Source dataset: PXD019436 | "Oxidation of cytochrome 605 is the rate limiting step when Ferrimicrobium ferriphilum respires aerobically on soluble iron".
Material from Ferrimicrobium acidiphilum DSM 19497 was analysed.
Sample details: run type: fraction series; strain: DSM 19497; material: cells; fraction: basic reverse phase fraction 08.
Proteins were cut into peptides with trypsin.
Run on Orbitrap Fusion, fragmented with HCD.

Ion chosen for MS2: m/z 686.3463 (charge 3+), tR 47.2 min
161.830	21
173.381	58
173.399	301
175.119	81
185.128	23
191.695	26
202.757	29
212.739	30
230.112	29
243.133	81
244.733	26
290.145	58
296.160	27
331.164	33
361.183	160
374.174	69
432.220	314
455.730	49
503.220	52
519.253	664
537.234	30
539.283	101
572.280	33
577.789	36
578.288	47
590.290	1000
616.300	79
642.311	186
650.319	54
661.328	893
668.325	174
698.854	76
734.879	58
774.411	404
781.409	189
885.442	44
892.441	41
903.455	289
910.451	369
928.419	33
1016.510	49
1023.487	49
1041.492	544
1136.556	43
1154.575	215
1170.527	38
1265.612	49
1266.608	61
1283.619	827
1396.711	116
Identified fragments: y1 175.119, AL internal 185.128, AAS internal 230.112, LE internal 243.133, y2 290.145, y7^2 331.164, y3 361.183, IEM internal 374.174, y4 432.220, b8^2 455.730, EIEM internal 503.220, y5 519.253, b5 539.283, y6-18 572.280, b10^2 577.789, b10^2 13C 578.288, y6 590.290, b11^2 642.311, b6-18 650.319, y7 661.328, b6 668.325, b12^2 698.854, y8 774.411, b7 781.409, y9-18 885.442, b8-18 892.441, y9 903.455, b8 910.451, b9-18 1023.487, b9 1041.492, b10-18 1136.556, b10 1154.575, b11-18 1265.612, b11-18 13C 1266.608, b11 1283.619, b12 1396.711
Possible peptides:
1. (-17.03)-QKDALEIEMLELAASAADR (0.99)
Modified residues: cyclisation to pyroglutamate on the N-terminus
Theoretical neutral mass: 2056.0147 Da
Explained intensity: 90%
Backbone bonds with an ion: 14 of 18
Protein match: Putative peptidase (FEAC_01050, A0A0D8FXW7)
Taxon: Ferrimicrobium acidiphilum
Neutral mass: 2056.017 Da